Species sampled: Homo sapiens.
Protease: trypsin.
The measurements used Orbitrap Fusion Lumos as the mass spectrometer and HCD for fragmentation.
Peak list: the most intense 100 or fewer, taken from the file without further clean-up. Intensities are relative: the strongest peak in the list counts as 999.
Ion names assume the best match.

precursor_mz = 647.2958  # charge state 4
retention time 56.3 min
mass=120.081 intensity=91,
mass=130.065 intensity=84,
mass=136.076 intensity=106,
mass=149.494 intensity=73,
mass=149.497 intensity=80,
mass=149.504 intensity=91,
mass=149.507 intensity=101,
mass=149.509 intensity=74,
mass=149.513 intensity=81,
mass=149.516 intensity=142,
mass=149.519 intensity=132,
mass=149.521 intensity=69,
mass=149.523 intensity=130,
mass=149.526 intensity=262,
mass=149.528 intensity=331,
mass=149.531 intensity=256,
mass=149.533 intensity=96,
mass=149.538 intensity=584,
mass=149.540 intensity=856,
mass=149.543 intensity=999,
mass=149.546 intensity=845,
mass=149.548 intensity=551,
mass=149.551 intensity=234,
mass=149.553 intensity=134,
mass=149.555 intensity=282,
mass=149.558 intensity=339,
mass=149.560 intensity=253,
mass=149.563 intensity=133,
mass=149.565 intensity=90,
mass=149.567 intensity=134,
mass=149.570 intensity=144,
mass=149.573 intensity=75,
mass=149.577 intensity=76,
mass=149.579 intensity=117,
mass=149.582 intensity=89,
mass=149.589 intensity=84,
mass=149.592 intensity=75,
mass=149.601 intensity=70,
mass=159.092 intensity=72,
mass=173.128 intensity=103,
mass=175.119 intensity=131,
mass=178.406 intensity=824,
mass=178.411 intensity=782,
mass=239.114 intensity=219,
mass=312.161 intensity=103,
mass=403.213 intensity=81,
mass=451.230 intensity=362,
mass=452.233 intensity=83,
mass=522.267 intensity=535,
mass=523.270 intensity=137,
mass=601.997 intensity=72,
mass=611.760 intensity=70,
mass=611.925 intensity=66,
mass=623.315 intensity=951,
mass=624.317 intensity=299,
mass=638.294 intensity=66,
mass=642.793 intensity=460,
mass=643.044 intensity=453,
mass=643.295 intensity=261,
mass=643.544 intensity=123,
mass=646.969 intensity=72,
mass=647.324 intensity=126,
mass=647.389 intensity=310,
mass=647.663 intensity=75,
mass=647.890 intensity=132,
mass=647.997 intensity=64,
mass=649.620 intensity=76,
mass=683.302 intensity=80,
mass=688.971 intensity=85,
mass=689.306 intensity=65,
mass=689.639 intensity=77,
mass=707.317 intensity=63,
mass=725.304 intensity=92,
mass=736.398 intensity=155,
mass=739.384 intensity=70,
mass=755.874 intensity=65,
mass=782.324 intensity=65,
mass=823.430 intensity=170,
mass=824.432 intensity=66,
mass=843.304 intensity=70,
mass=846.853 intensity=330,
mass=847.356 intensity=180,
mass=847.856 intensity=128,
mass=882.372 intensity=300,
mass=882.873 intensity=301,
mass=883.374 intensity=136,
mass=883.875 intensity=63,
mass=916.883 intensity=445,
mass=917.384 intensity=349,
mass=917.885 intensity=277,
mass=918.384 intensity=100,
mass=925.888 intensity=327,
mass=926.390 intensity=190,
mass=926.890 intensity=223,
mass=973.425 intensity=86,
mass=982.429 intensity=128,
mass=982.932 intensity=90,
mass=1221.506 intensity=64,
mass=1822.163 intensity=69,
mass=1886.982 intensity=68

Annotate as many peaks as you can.
175.12 [y1], 451.23 [y3], 522.27 [y4], 623.32 [y5], 312.16 [y5^2], 736.40 [y6], 823.43 [y7], 239.11 [b2], 843.30 [b8], 1221.51 [b11], 725.30 [b13^2], 846.85 [b15^2], 882.37 [b16^2], 925.89 [b17^2], 982.43 [b18^2], 688.97 [b19^3], 403.21 [y7-H2O^2], 916.88 [b17-H2O^2], 973.43 [b18-H2O^2], 642.79 [precursor-H2O^4], 643.04 [precursor-NH3^4], 120.08 [immonium F], 159.09 [immonium W], 452.23 [y3 isotope], 523.27 [y4 isotope], 624.32 [y5 isotope], 643.30 [precursor-NH3^4 isotope], 643.54 [precursor-NH3^4 2nd isotope], 689.31 [b19^3 isotope], 689.64 [b19^3 2nd isotope], 824.43 [y7 isotope], 847.36 [b15^2 isotope], 847.86 [b15^2 2nd isotope], 882.87 [b16^2 isotope], 883.37 [b16^2 2nd isotope], 883.88 [b16^2 3rd isotope], 917.38 [b17-H2O^2 isotope], 917.89 [b17-H2O^2 2nd isotope], 918.38 [b17-H2O^2 3rd isotope], 926.39 [b17^2 isotope], 926.89 [b17^2 2nd isotope], 982.93 [b18^2 isotope]

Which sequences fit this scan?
{"THDGTCNNLQHPMWGASLTAFER": "99%"}